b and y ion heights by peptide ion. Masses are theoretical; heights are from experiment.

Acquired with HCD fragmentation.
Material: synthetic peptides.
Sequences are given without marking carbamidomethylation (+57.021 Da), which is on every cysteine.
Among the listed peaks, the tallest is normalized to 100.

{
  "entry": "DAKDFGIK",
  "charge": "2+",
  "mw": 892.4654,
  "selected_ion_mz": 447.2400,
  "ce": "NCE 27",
  "mz": [147.113, 187.071, 260.197, 315.166, 317.218, 354.208, 389.727, 430.193, 464.287, 577.262, 579.314, 634.283, 707.409, 747.367, 778.446],
  "h": [36, 10, 4, 5, 6, 35, 100, 22, 35, 3, 50, 15, 36, 12, 4],
  "assignment": ["y1", "b2", "y2", "b3", "y3", "y6++", "y7++", "b4", "y4", "b5", "y5", "b6", "y6", "b7", "y7"]
}

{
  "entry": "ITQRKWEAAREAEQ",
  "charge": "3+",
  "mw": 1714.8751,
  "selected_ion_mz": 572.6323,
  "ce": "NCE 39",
  "mz": [147.076, 215.139, 276.119, 407.240, 471.761, 499.299, 507.280, 620.849, 627.394, 632.300, 685.370, 687.350, 703.337, 720.889, 751.379, 774.374, 785.410, 801.903, 903.417, 942.516, 1089.496, 1217.591],
  "h": [61, 9, 2, 7, 4, 4, 1, 5, 16, 5, 9, 15, 16, 10, 32, 38, 25, 100, 22, 3, 12, 7],
  "assignment": ["y1", "b2", "y2", "b6++", "b7++", "b4", "b8++", "b10++", "b5", "y5", "b11++", "y11++", "y6", "b12++", "y12++", "y7", "b13++", "y13++", "y8", "b7", "y9", "y10"]
}

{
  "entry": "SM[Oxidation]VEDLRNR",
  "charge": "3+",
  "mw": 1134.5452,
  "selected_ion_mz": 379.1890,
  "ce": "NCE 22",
  "mz": [235.075, 279.677, 334.143, 337.191, 401.712, 451.246, 524.764, 578.213],
  "h": [14, 89, 3, 3, 16, 100, 10, 4],
  "assignment": ["b2", "y4++", "b3", "y5++", "y6++", "y7++", "y8++", "b5"]
}

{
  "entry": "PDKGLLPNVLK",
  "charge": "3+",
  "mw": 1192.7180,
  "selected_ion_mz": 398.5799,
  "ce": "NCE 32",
  "mz": [147.113, 213.087, 256.147, 260.197, 285.684, 312.689, 341.182, 359.265, 361.216, 398.203, 418.237, 473.308, 511.287, 570.361, 624.372, 683.445, 835.467, 853.551],
  "h": [23, 13, 3, 24, 42, 3, 19, 18, 2, 19, 3, 26, 26, 100, 13, 3, 3, 3],
  "assignment": ["y1", "b2", "b5++", "y2", "y5++", "b6++", "b3", "y3", "b7++", "b4", "b8++", "y4", "b5", "y5", "b6", "y6", "b8", "y8"]
}